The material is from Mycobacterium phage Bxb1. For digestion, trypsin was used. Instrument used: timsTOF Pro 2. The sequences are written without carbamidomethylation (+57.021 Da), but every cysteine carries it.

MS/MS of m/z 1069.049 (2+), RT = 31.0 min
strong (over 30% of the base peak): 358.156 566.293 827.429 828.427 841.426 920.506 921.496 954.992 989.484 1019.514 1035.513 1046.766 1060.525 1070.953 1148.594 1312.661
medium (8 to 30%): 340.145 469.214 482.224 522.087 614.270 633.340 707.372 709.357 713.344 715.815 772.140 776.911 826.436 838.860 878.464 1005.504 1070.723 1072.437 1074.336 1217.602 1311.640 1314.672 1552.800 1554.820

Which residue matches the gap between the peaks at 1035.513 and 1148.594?
A residue mass of 113.084, that of leucine or isoleucine (L/I), matches the observed gap of 113.081.

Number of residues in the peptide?
Peptide length = 19 residues.

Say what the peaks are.
707.37 [y(7)] | 920.51 [y(9) +GR] | 1035.51 [y(10) +D] | 1148.59 [y(11) +I] | 1552.80 [y(14) +QIY] | 776.91 [y(14)++] | 954.99 [y(17)++ +EVQ] | 1019.51 [y(18)++ +E] | 358.16 [b(3) +VEE] | 713.34 [b(6) +VQQ] | 826.44 [b(7) +I] | 989.48 [b(8) +Y] | 1217.60 [b(10) +ID] | 566.29 [y(11)-NH3++] | 340.15 [b(3)-H2O] | 1060.53 [precursor-NH3++]

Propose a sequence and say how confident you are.
VEEVQQIYIDGRPTGGTFK
ID confidence: confident, 99%

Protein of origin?
Minor tail protein (23, Q9B098), residues 268 to 286.